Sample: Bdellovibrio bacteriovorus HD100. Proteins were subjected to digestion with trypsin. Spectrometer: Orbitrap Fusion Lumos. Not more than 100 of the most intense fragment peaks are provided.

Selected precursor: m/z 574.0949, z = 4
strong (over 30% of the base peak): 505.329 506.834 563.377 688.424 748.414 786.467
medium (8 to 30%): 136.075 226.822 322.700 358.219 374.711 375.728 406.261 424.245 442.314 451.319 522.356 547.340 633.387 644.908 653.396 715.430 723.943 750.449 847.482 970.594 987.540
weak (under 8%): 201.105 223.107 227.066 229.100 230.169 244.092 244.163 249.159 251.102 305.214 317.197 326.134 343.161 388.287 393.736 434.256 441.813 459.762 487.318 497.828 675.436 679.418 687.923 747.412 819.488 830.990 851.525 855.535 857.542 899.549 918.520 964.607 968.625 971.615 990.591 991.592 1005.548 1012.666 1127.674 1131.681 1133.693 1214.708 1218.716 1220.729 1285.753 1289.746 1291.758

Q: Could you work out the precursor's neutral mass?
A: 2292.350 Da, which is the difference m/z − 1.00728 multiplied by 4.

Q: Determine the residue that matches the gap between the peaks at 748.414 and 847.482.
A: The spacing of 99.068 matches valine (V), whose residue mass is 99.068.

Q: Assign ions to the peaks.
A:
mz,ion
136.08,imm(Y)
223.11,int SY-CO
244.09,int QD
251.10,int SY
305.21,intact tag
343.16,int VQD
406.26,b1
442.31,y2^2+
451.32,y1
487.32,b2-H2O
497.83,y3-H2O^2+
505.33,b2
506.83,y3^2+
563.38,y4^2+
633.39,b3
644.91,y5^2+
675.44,int LEK[TMTpro]
679.42,y6-H2O^2+
688.42,y6^2+
715.43,y7-NH3^2+
723.94,y7^2+
748.41,b4
819.49,a5
830.99,y9^2+
847.48,b5
918.52,b6
987.54,b7-H2O
1005.55,b7
1012.67,y3

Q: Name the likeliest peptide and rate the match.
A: [TMTpro]-TVQDVASYLEK[TMTpro]K[TMTpro]
Match confidence: very strong, 99%

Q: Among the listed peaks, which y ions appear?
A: y1, y2, y3, y4, y5, y6, y7 and y9.

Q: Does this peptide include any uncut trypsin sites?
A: The peptide has 1, after K11.

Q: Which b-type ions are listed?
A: b1, b2, b3, b4, b5, b6 and b7.

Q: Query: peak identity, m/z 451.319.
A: The identity of the m/z 451.319 peak is y1: the last residue (K), charge 1+.